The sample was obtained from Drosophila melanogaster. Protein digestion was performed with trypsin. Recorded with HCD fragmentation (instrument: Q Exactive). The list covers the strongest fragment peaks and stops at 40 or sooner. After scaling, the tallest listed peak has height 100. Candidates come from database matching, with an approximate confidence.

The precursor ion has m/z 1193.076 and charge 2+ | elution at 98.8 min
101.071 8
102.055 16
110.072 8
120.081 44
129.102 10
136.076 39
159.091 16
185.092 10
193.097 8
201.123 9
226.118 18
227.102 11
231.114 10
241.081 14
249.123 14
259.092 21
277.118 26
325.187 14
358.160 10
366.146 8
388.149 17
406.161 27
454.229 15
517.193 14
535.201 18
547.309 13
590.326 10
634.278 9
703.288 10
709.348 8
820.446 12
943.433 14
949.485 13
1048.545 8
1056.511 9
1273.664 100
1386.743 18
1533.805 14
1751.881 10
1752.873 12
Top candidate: EFEEVSMFLPQVESSVTDLAK
Match probability: 0.99
Modified residues: none; Calculated monoisotopic mass: 2384.1457 Da; Matched intensity: 79%; Source protein: Nucleolar protein 56 (Nop56, Q8IGT5); Residues: 21-41
Annotated peaks: Imm-Q = 101.07, a1+ = 102.06, Imm-F = 120.08, y1-H2O+ = 129.10, y2-NH3+ = 201.12, int. PQ = 226.12, int. EE-H2O = 241.08, a2+ = 249.12, int. EE = 259.09, b2+ = 277.12, int. PQV = 325.19, int. EEV = 358.16, int. SMF = 366.15, b3-H2O+ = 388.15, b3+ = 406.16, int. PQVE = 454.23, b4-H2O+ = 517.19, b4+ = 535.20, y5+ = 547.31, b5+ = 634.28, b6-H2O+ = 703.29, y8+ = 820.45, y9+ = 949.49, y10+ = 1048.55, y12+ = 1273.66, y13+ = 1386.74, y14+ = 1533.81, y16+ = 1751.88, y16+ isotope = 1752.87